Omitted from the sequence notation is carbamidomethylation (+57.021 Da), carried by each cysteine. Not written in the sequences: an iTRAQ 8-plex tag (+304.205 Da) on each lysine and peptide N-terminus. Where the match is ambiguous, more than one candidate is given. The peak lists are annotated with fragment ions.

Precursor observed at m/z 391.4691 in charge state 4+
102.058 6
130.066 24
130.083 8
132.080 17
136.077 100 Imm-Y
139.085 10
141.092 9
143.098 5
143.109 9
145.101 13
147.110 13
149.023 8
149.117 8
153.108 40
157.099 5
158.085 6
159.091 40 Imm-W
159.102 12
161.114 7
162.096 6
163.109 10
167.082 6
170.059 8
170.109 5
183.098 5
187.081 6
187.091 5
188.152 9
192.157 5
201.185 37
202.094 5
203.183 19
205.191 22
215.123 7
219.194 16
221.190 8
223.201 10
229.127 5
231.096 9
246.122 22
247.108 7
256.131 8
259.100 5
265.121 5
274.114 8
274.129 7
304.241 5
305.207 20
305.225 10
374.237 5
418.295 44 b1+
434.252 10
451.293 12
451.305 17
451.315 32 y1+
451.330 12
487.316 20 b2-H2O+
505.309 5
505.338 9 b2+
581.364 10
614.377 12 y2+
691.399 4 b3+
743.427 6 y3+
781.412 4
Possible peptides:
1. ISWEEYK	99%
Formula: C59[13C]14H111N15[15N]2O20; Calculated mass: 1561.8602 Da; Explained intensity: 32%; Bonds covered: 6 of 6; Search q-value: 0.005; Protein match: EF-hand domain-containing protein (RCN1, A0ABI7XJI8); Location: 135-141

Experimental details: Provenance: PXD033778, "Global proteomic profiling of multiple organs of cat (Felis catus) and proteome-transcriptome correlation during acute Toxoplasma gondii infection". Organism(s): Felis catus. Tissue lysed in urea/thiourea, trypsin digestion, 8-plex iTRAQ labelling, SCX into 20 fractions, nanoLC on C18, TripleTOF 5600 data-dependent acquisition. Conditions of this sample: time: 7 days post-infection. Peptides were produced with trypsin as the protease. The mass spectrometer was TripleTOF 5600.